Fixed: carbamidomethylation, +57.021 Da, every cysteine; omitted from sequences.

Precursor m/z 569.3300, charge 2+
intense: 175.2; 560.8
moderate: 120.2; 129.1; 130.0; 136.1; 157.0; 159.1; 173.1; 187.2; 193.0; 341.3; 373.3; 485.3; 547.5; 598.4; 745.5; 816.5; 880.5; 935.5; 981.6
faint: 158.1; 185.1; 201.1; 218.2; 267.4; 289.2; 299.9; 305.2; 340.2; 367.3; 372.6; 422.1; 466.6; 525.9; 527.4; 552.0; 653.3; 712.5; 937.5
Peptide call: RTQVLFAFR [0.99]
Mods: none
Molecular formula: C53H84N16O12
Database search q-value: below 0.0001
From protein: methylmalonate-semialdehyde dehydrogenase (CoA acylating) (MSMEI_2387, I7FBH2)
Position in protein: 66-74
Organism: Mycolicibacterium smegmatis
Fragment annotation: 120.2 F immonium | 129.1 a1+ | 157.0 y1-H2O+ | 175.2 y1+ | 299.9 b5++ | 305.2 y2-NH3+ | 373.3 b6++ | 485.3 b4+ | 598.4 b5+ | 653.3 y5+ | 745.5 b6+ | 816.5 b7+ | 880.5 y7+ | 935.5 a8+ | 981.6 y8+

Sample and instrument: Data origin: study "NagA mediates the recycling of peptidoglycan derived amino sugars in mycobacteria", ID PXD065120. The biological material was derived from Mycolicibacterium smegmatis. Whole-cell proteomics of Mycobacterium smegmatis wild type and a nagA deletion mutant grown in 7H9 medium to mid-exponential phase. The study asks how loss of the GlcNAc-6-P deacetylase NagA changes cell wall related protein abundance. Conditions of this sample: material: whole cells; medium: Middlebrook 7H9; time: mid-exponential phase (OD600 0.8); genotype: wild type. Digest: trypsin. Measurements were performed with Orbitrap Fusion as the instrument. The fragment scans are low resolution (about ±0.5 m/z).